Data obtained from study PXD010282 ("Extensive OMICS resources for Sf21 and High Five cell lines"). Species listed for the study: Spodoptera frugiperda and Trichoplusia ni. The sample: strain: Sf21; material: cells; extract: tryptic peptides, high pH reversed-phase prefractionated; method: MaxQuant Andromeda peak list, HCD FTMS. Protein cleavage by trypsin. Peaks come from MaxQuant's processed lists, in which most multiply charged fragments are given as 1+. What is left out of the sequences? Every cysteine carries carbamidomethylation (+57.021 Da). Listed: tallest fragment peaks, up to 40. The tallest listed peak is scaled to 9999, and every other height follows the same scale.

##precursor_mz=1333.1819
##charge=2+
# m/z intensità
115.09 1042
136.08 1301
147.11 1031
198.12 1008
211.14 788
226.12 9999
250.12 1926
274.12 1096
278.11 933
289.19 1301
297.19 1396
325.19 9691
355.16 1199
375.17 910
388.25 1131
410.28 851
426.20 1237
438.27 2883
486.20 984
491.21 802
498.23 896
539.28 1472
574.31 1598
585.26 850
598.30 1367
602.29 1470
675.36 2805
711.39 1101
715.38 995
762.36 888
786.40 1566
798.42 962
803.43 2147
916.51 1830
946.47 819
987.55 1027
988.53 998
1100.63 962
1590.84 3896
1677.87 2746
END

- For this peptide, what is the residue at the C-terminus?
  Lysine, symbol K.

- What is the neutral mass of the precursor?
  Using (m/z − 1.00728) × 2, the mass is 2664.349 Da.

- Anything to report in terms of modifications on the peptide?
  No reportable modification.

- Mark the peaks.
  {"y1 +K": 147.11, "y3 +AA": 289.19, "y4 +V": 388.25, "y6 +GE": 574.31, "y8 +QT": 803.43, "y9 +I": 916.51, "y10 +A": 987.55, "y11 +L": 1100.63, "y15": 1590.84, "y16 +S": 1677.87, "b2 +NY": 278.11, "b3 +P": 375.17, "b5 +QV": 602.29, "b6 +L": 715.38, "y8-NH3": 786.40, "b4-NH3": 486.20, "b5-NH3": 585.26, "a2": 250.12, "internal PQ-CO": 198.12, "internal PQ": 226.12, "internal LC": 274.12, "internal PQV": 325.19, "internal PQVL": 438.27, "internal PTYE": 491.21, "internal PQVLC": 598.30, "internal PQVLCL": 711.39, "imm. Y": 136.08}

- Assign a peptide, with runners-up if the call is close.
  - NYPQVLCLSPTYELAIQTGEVAAK (99%)

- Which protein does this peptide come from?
  RNA helicase (LOC118263311, A0A2H1VLL7, Spodoptera frugiperda), residues 148 to 171 (shared; other genes: 1).

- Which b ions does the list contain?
  b2, b3, b5 and b6.

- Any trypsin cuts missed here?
  The peptide contains none.

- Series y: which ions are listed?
  y1, y3, y4, y6, y8, y9, y10, y11, y15 and y16.